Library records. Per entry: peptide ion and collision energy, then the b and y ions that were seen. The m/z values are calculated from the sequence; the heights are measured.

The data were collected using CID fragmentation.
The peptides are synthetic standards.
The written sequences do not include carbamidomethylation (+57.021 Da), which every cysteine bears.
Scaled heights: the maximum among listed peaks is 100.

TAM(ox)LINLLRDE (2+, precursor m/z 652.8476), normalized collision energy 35
263.087 27.8 "y2", 320.127 10.7 "b3", 323.182 0.4 "y5++"
380.203 0.2 "y6++", 419.188 96.0 "y3", 433.212 23.7 "b4"
493.287 5.8 "y8++", 521.807 53.5 "b9++", 532.273 51.6 "y4"
546.296 40.0 "b5", 566.805 53.9 "y9++", 579.321 56.8 "b10++"
602.324 5.5 "y10++", 645.357 16.4 "y5", 660.339 3.2 "b6"
759.400 100.0 "y6", 773.423 29.7 "b7", 872.484 38.7 "y7"
886.507 48.2 "b8", 985.568 28.1 "y8", 1042.608 75.9 "b9"
1132.603 9.7 "y9", 1157.635 6.9 "b10", 1203.640 0.1 "y10"

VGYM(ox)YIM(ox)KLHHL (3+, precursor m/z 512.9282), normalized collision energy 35
157.097 3.1 "b2", 203.614 0.2 "y3++", 260.156 0.8 "y4++"
269.161 6.3 "y2", 320.160 1.4 "b3", 324.203 1.4 "y5++"
397.721 2.9 "y6++", 406.220 5.8 "y3", 454.263 3.9 "y7++"
467.196 1.9 "b4", 519.304 1.9 "y4", 535.794 10.4 "y8++"
566.282 1.5 "b9++", 609.312 14.5 "y9++", 630.259 2.8 "b5"
634.812 7.6 "b10++", 647.399 3.5 "y5", 690.844 81.3 "y10++"
703.341 13.3 "b11++", 719.354 100.0 "y11++", 743.343 2.3 "b6"
794.434 2.5 "y6", 890.379 1.6 "b7", 907.518 0.4 "y7"
1018.474 0.5 "b8", 1070.582 0.6 "y8", 1131.558 0.9 "b9"
1217.617 0.1 "y9", 1268.617 0.2 "b10"

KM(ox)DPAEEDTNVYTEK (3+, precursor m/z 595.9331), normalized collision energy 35
189.105 0.2 "y3++", 196.086 0.2 "b3++", 244.612 0.5 "b4++"
276.138 11.0 "b2", 276.155 11.0 "y2", 280.131 6.4 "b5++"
344.652 18.2 "b6++", 377.193 43.8 "y6++", 377.203 43.8 "y3"
391.165 10.5 "b3", 409.173 29.8 "b7++", 427.716 12.1 "y7++"
466.687 19.3 "b8++", 485.230 0.2 "y8++", 488.217 6.5 "b4"
540.266 100.0 "y4", 559.254 39.8 "b5", 574.232 19.3 "b10++"
623.766 61.2 "b11++", 639.335 28.9 "y5", 688.297 52.2 "b6"
698.317 5.1 "y12++", 705.298 26.8 "b12++", 753.378 33.3 "y6"
755.822 13.2 "b13++", 755.831 13.2 "y13++", 817.340 18.7 "b7"
820.343 23.7 "b14++", 829.349 0.7 "y14++", 854.425 21.3 "y7"
932.367 7.5 "b8", 969.452 16.7 "y8", 1033.414 2.7 "b9"
1098.495 6.1 "y9", 1147.457 0.6 "b10", 1227.538 0.4 "y10"
1246.526 0.4 "b11"

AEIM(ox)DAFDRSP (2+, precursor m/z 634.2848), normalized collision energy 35
201.087 4.2 "b2", 203.103 6.6 "y2", 311.153 0.2 "y5++"
314.171 6.5 "b3", 346.672 0.2 "y6++", 359.204 17.8 "y3"
461.206 10.5 "b4", 474.231 26.9 "y4", 477.703 4.4 "y8++"
533.237 12.1 "b9++", 534.245 64.8 "y9++", 576.753 100.0 "b10++"
598.766 2.1 "y10++", 621.299 29.5 "y5", 647.271 8.3 "b6"
692.336 13.2 "y6", 794.339 18.5 "b7", 807.363 26.3 "y7"
909.366 10.5 "b8", 954.399 17.3 "y8", 1065.467 28.9 "b9"
1067.483 4.6 "y9", 1152.499 62.9 "b10"

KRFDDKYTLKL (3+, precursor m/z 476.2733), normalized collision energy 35
187.144 0.8 "y3++", 260.197 8.9 "y2", 274.153 3.8 "b4++"
285.203 1.2 "b2", 319.200 2.4 "y5++", 331.666 9.1 "b5++"
373.281 3.6 "y3", 383.247 20.0 "y6++", 395.714 33.9 "b6++"
440.761 100.0 "y7++", 474.329 0.1 "y4", 498.274 0.1 "y8++"
527.769 4.9 "b8++", 547.299 79.8 "b4", 571.808 1.7 "y9++"
584.311 28.9 "b9++", 637.392 29.9 "y5", 648.359 77.4 "b10++"
662.326 18.1 "b5", 765.487 3.6 "y6", 790.421 3.3 "b6"
880.514 1.6 "y7", 953.484 0.7 "b7", 1054.532 0.3 "b8"
1142.609 0.1 "y9", 1167.616 1.1 "b9"

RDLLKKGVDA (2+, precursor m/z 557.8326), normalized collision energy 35
205.082 4.3 "y2", 245.137 0.5 "y5++", 272.135 9.1 "b2"
304.150 0.4 "y3", 361.172 1.0 "y4", 377.750 10.4 "b6++"
385.219 2.1 "b3", 406.261 2.5 "b7++", 455.795 45.0 "b8++"
489.267 10.6 "y5", 498.303 13.8 "b4", 513.309 100.0 "b9++"
617.362 6.0 "y6", 626.398 20.6 "b5", 730.446 1.0 "y7"
754.493 15.9 "b6", 811.515 0.9 "b7", 843.530 3.2 "y8"
910.583 2.1 "b8", 958.557 2.1 "y9", 1025.610 0.4 "b9"

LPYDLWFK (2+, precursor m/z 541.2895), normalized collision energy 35
211.144 3.3 "b2", 294.181 1.8 "y2", 297.176 0.1 "y4++"
374.207 0.9 "b3", 436.221 4.7 "y6++", 480.261 2.0 "y3"
484.747 100.0 "y7++", 489.234 2.5 "b4", 593.345 4.7 "y4"
602.318 0.8 "b5", 708.372 6.5 "y5", 788.398 1.5 "b6"
871.435 25.0 "y6", 935.466 1.5 "b7", 968.488 12.9 "y7"

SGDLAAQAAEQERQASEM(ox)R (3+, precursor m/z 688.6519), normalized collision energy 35
226.102 0.2 "y3++", 260.088 10.0 "b3", 322.154 1.1 "y2"
369.166 0.3 "y6++", 373.172 4.9 "b4", 444.209 13.9 "b5"
447.217 3.0 "y7++", 451.197 0.7 "y3", 511.738 3.3 "y8++"
515.246 6.9 "b6", 538.229 3.8 "y4", 575.767 6.0 "y9++"
609.266 2.0 "y5", 640.288 14.0 "y10++", 643.305 5.1 "b7"
664.315 3.0 "b13++", 675.807 21.1 "y11++", 711.326 27.6 "y12++"
714.342 4.8 "b8", 728.345 1.3 "b14++", 737.325 1.5 "y6"
763.863 3.8 "b15++", 775.355 44.5 "y13++", 785.379 3.5 "b9"
807.379 1.0 "b16++", 810.873 100.0 "y14++", 846.392 77.3 "y15++"
871.901 0.9 "b17++", 893.426 0.7 "y7", 902.934 15.7 "y16++"
914.421 1.8 "b10", 945.418 0.8 "b18++", 960.447 7.6 "y17++"
988.958 1.1 "y18++", 1022.468 0.1 "y8", 1042.480 1.3 "b11"
1150.527 0.1 "y9", 1171.523 1.0 "b12"

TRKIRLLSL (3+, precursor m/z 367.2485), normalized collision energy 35
132.102 22.7 "y1", 193.629 0.4 "b3++", 219.134 14.7 "y2"
250.171 0.3 "b4++", 258.156 0.8 "b2", 328.222 3.9 "b5++"
332.218 1.3 "y3", 384.764 3.0 "b6++", 386.251 1.4 "b3"
441.306 77.4 "b7++", 445.302 0.4 "y4", 484.822 100.0 "b8++"
499.335 0.4 "b4", 601.403 6.8 "y5", 655.436 0.2 "b5"
714.487 0.2 "y6"

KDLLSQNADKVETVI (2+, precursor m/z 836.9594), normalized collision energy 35
244.129 1.5 "b2", 332.218 0.3 "y3", 357.213 2.2 "b3"
400.219 0.1 "b7++", 435.738 0.2 "b8++", 437.748 0.2 "y8++"
461.261 1.0 "y4", 470.297 6.8 "b4", 493.251 0.5 "b9++"
557.299 6.9 "b10++", 557.329 6.9 "b5", 560.329 0.5 "y5"
606.833 3.2 "b11++", 671.354 13.4 "b12++", 685.388 5.1 "b6"
688.424 6.2 "y6", 715.398 1.7 "y13++", 721.878 19.1 "b13++"
771.412 100.0 "b14++", 772.912 5.1 "y14++", 799.431 5.0 "b7"
803.451 1.9 "y7", 870.468 5.8 "b8", 874.488 1.4 "y8"
985.495 14.4 "b9", 988.531 2.4 "y9", 1113.590 5.4 "b10"
1116.589 0.8 "y10", 1203.622 4.7 "y11", 1212.658 6.2 "b11"
1316.706 1.1 "y12", 1341.701 5.0 "b12", 1429.790 1.9 "y13"
1442.749 0.8 "b13", 1541.817 0.1 "b14", 1544.817 1.4 "y14"

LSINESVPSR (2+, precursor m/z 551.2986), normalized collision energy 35
175.119 2.1 "y1", 201.123 3.8 "b2", 262.151 2.2 "y2"
273.156 0.1 "y5++", 314.207 1.0 "b3", 359.204 100.0 "y3"
394.698 1.6 "y7++", 428.250 4.8 "b4", 451.241 24.6 "y8++"
458.272 16.6 "y4", 494.757 17.6 "y9++", 545.304 31.3 "y5"
557.293 2.8 "b5", 644.325 3.2 "b6", 674.347 18.7 "y6"
743.393 17.5 "b7", 788.390 33.3 "y7", 840.446 0.9 "b8"
901.474 10.7 "y8", 927.478 0.8 "b9", 988.506 3.8 "y9"

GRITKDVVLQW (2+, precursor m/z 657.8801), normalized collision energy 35
205.097 2.2 "y1", 214.130 2.1 "b2", 278.682 0.3 "b5++"
327.214 3.0 "b3", 333.156 17.8 "y2", 336.195 0.1 "b6++"
385.730 2.4 "b7++", 428.262 13.5 "b4", 435.264 7.0 "b8++"
444.253 0.9 "y7++", 446.240 11.1 "y3", 491.806 10.3 "b9++"
545.308 4.6 "y4", 551.319 0.3 "y9++", 555.835 90.2 "b10++"
556.357 90.2 "b5", 629.369 2.5 "y10++", 644.377 7.2 "y5"
671.383 29.7 "b6", 759.404 1.2 "y6", 770.452 28.2 "b7"
869.520 70.8 "b8", 887.499 2.0 "y7", 982.604 100.0 "b9"
988.546 0.7 "y8", 1101.630 2.9 "y9", 1110.663 8.5 "b10"